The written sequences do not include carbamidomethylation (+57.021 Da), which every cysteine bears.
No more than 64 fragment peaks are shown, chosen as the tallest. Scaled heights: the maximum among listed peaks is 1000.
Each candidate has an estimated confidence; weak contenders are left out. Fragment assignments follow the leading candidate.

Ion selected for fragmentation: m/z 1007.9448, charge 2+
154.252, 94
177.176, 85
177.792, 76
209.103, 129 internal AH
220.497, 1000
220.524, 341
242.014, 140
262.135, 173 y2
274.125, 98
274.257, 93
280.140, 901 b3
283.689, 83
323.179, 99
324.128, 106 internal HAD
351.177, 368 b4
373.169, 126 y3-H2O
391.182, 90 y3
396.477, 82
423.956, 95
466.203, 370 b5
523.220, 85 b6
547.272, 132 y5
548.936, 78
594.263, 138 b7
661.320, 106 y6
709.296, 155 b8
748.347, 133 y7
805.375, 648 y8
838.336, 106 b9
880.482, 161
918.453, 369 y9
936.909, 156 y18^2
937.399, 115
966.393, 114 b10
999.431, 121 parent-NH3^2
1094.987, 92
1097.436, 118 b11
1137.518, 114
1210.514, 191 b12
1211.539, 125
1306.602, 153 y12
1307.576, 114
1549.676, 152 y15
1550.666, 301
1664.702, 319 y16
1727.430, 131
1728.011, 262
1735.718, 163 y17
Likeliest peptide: AAHADGADEQMLGSNGVEDK (confident)
Mods: none
Chemical formula: C80H127N25O34S
Mass error: +2.6 ppm
Protein match: alpha-glucosidase (CD98hc, A0A0B4KGE4)
Position in protein: 71-90
Protein's organism: Drosophila melanogaster
Precursor neutral mass: 2013.875 Da
Order not shown by the fragments: G16-V17, D19-K20

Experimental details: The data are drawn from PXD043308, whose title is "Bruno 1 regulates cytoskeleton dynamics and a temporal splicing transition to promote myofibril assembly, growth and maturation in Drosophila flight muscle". This one is from Drosophila melanogaster. Enzyme used for proteolysis: trypsin. For these measurements the instrument was Q Exactive HF and fragmentation was done by HCD.